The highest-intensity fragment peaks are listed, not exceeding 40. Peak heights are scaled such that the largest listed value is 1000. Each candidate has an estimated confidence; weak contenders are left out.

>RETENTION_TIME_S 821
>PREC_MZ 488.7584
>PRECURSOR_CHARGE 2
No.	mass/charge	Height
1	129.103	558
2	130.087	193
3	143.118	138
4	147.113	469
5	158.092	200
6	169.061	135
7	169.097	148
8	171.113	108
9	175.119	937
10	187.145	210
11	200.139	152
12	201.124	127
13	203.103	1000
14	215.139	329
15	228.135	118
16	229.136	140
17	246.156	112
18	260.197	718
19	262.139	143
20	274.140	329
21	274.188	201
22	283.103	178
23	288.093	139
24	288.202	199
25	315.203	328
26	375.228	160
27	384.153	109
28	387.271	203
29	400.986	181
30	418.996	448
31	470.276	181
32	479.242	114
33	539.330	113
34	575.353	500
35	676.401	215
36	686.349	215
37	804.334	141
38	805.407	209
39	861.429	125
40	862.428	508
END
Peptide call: EGNTSTIVR
Reliability: 99%
Competing matches: none close
Error: +3.8 ppm; Intensity explained: 25%; Bond coverage: 5 of 8; Precursor neutral mass: 975.502 Da; Stretches of unproven order: E1-N3, S5-T6
Fragment ions:
  158.092 y(1)-17
  169.061 b(2)-18
  175.119 y(1)
  274.188 y(2)
  283.103 b(3)-18
  384.153 b(4)-18
  387.271 y(3)
  575.353 y(5)
  676.401 y(6)

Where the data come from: The origin of the sample is Moorella thermoacetica ATCC 39073. Experimental condition: strain: ATCC 39073. Digest: trypsin. Instrument: Orbitrap Fusion Lumos, HCD.